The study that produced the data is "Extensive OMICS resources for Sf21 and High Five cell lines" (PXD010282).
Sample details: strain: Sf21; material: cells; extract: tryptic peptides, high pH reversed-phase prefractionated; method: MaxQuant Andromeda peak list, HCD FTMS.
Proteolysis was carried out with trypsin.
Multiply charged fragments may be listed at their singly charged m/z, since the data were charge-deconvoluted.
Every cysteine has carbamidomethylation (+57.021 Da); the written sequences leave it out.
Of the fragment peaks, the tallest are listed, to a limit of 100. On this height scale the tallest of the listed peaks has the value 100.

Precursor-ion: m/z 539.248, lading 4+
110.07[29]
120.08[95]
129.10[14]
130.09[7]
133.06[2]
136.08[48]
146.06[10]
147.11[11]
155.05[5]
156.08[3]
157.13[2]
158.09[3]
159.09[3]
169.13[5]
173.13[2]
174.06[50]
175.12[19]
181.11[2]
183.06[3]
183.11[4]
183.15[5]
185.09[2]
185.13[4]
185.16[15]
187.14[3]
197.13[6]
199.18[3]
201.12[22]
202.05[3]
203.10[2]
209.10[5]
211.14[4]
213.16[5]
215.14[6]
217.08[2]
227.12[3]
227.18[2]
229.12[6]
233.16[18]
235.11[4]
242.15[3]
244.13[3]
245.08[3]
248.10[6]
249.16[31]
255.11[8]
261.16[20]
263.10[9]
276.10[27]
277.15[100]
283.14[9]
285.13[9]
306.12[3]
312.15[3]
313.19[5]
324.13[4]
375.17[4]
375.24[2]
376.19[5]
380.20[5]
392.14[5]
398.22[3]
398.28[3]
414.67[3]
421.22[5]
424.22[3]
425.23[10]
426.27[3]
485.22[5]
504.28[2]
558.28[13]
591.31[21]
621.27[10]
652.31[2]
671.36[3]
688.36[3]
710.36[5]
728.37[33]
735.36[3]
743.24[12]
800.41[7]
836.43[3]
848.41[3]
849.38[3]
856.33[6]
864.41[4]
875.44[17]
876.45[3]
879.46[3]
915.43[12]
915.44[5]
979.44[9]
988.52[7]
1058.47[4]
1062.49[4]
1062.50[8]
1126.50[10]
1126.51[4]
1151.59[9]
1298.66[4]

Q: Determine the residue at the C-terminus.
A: Arginine (R)

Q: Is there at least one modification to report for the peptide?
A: Modifications to report: none.

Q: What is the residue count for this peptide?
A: It contains 18 residues.

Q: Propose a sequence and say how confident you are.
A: GSCHADDLFYLFHSEISR
Match probability: 0.99

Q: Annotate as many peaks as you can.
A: 120.08 -> imm F, 136.08 -> imm Y, 728.37 -> y6, 110.07 -> imm H, 591.31 -> y5, 175.12 -> y1, 875.44 -> y7, 743.24 -> b7, 1151.59 -> y9, 988.52 -> y8, 856.33 -> b8, 376.19 -> internal DLF, 710.36 -> y6-H2O, 324.13 -> internal HAD, 1298.66 -> y10, 424.22 -> internal LFY, 158.09 -> y1-NH3, 398.22 -> internal LFH, 848.41 -> y14-NH3²⁺, 244.13 -> y4-NH3²⁺, 375.24 -> y3, 504.28 -> y4

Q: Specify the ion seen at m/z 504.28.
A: For m/z 504.28, the assignment is y4: the last 4 residues (EISR), charge 1+.